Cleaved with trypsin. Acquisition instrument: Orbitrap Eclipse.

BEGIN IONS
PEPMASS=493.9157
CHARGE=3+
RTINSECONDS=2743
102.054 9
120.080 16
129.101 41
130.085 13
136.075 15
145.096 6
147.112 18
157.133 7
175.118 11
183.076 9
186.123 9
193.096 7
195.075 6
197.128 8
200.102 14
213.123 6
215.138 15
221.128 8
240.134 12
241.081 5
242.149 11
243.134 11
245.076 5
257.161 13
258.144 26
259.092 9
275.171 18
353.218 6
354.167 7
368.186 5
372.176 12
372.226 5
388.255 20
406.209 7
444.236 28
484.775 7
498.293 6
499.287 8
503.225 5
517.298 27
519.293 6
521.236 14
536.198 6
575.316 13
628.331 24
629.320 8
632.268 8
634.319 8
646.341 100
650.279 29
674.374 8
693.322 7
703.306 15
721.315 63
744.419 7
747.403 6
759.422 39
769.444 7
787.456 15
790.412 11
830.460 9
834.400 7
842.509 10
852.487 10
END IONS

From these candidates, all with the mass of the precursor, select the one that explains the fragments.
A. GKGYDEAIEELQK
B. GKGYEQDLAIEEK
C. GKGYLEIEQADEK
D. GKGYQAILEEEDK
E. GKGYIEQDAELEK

Chosen: A (GKGYDEAIEELQK). The b and y ion matches total 13 for A, 3 for B, 4 for C, 3 for D and 4 for E.

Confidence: high
Fragment annotation: 102.054 = E immonium, 129.101 = y1-H2O, 130.085 = y1-NH3, 136.075 = Y immonium, 147.112 = y1, 186.123 = b2, 215.138 = internal-IE-CO, 241.081 = internal-EE-H2O, 242.149 = internal-LQ, 243.134 = internal-IE, 245.076 = internal-DE, 257.161 = y2-H2O, 258.144 = y2-NH3, 259.092 = internal-EE, 275.171 = y2, 354.167 = internal-IEE-H2O, 372.176 = internal-IEE, 388.255 = y3, 406.209 = b4, 499.287 = y4-H2O, 503.225 = b5-H2O, 517.298 = y4, 521.236 = b5, 628.331 = y5-H2O, 629.320 = y5-NH3, 632.268 = b6-H2O, 646.341 = y5, 650.279 = b6, 693.322 = a7, 703.306 = b7-H2O, 721.315 = b7, 759.422 = y6, 830.460 = y7, 834.400 = b8